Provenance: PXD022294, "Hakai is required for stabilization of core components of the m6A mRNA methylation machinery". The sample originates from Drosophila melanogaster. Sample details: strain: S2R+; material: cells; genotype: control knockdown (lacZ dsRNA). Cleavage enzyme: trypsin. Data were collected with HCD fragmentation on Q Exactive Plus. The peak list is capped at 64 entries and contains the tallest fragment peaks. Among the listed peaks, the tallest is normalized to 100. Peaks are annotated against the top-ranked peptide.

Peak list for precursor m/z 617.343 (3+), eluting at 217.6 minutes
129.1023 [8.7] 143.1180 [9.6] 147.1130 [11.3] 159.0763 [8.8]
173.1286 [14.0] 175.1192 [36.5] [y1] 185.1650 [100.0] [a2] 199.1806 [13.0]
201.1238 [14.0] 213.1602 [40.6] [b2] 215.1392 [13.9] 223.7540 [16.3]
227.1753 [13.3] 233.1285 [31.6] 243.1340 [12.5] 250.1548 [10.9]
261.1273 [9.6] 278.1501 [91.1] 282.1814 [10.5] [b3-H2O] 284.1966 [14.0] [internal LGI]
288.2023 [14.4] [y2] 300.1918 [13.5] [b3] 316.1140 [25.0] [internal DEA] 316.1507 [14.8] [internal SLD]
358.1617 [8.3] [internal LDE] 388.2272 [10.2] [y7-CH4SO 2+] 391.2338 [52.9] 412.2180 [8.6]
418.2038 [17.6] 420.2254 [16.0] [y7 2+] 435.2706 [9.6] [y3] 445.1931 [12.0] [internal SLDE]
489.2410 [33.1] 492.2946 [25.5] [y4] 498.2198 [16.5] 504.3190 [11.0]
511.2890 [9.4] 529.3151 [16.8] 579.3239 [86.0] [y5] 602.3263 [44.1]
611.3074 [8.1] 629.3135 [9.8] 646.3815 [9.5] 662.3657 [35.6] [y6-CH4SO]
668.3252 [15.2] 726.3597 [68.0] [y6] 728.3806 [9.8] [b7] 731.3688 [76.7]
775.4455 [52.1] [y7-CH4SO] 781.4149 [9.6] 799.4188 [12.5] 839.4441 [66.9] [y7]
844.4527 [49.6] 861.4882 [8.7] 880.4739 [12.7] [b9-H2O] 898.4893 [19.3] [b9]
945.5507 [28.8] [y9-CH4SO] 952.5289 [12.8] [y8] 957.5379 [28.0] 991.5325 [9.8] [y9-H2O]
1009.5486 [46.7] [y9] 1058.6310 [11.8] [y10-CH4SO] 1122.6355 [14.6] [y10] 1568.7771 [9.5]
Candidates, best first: {"LVSLDEALGILM(+15.99)SGFLR": "99%"}
Modified residues: oxidation on M12
Elemental formula: C83H140N20O25S
Matched intensity: 53%
Backbone bonds with an ion: 12 of 16
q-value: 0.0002